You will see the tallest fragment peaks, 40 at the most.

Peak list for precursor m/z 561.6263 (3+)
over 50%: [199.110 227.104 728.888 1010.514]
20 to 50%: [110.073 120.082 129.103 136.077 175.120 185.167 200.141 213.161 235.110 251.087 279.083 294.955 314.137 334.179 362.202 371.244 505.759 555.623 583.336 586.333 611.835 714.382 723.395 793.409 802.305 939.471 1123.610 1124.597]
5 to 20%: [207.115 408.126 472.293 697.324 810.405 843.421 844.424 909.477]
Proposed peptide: PESFVLASEHNTPVR
How sure: 99%
Close rivals: none in contention
Mods: none; Elemental formula: C74H115N21O24; Mass error: +8.7 ppm; Backbone bonds with an ion: 11 of 14; Residues the ladder does not order: V5-L6, S8-E9, P13-V14
Ion assignments: 110.073 imm(H) | 120.082 imm(F) | 175.120 y1 | 185.167 int VL-CO | 199.110 a2 | 207.115 int SF-CO | 213.161 int VL | 227.104 b2 | 235.110 int SF | 314.137 b3 | 334.179 int SFV | 362.202 y6^2 | 371.244 y3 | 472.293 y4 | 505.759 y9^2 | 555.623 parent-H2O^3 | 586.333 y5 | 611.835 y11^2 | 723.395 y6 | 728.888 y13^2 | 793.409 y14^2 | 939.471 y8 | 1010.514 y9

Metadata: In terms of species, the sample is from Homo sapiens. Fragmentation used: HCD.